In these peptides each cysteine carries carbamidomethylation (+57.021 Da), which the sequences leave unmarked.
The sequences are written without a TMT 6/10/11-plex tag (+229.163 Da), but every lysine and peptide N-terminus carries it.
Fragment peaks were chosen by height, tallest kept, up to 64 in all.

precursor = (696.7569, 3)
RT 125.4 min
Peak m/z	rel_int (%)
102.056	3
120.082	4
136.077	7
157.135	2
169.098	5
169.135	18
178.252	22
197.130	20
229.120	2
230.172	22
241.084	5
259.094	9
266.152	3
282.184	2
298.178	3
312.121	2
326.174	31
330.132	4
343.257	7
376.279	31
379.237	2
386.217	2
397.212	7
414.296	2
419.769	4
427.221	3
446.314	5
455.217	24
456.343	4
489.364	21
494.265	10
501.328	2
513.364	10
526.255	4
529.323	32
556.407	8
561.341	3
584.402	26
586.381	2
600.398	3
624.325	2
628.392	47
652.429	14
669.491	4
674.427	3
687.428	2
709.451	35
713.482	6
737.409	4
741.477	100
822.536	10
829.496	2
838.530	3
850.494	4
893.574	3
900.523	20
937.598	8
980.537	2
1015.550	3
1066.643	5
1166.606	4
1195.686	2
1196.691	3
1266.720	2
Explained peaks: imm E at 102.06 | imm Y at 136.08 | int PV-CO at 169.14 | int PV at 197.13 | int VE at 229.12 | tag ion at 230.17 | int EE-H2O at 241.08 | int EE at 259.09 | int EEA-H2O at 312.12 | int PVE at 326.17 | int EEA at 330.13 | b1 at 343.26 | y1 at 376.28 | b2 at 414.30 | int PVEE at 455.22 | y2 at 489.36 | a3 at 501.33 | int PVEEA at 526.26 | b3 at 529.32 | a4 at 600.40 | b4 at 628.39 | y3 at 652.43 | y4 at 709.45 | a5 at 713.48 | b5 at 741.48 | y5 at 822.54 | b6 at 838.53 | y6 at 893.57 | b7 at 937.60 | b8 at 1066.64 | b9 at 1195.69 | b9 isotope at 1196.69 | b10 at 1266.72
Peptide matches:
1) LAN[+0.9840]VIPVEEALGYLK	0.99
PTMs: deamidation on N3; Chemical formula: C92[13C]8H164N18[15N]2O27; Calculated monoisotopic mass: 2087.2284 Da; Error: +9.8 ppm; Protein: Pyruvate:ferredoxin oxidoreductase (Dhaf_0054, B8FY18); Organism: Desulfitobacterium hafniense; Order not fixed by the main ion series: none

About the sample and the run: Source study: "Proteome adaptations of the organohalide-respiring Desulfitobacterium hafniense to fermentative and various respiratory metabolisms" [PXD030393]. The sample was prepared from Desulfitobacterium hafniense DCB-2. Recorded for this sample: strain: DCB-2; material: cells; extract: OFF-Gel peptide fraction; fraction: 01. The proteins had been digested by trypsin. The fragmentation method was HCD, and the measurements were made on Orbitrap Fusion Lumos.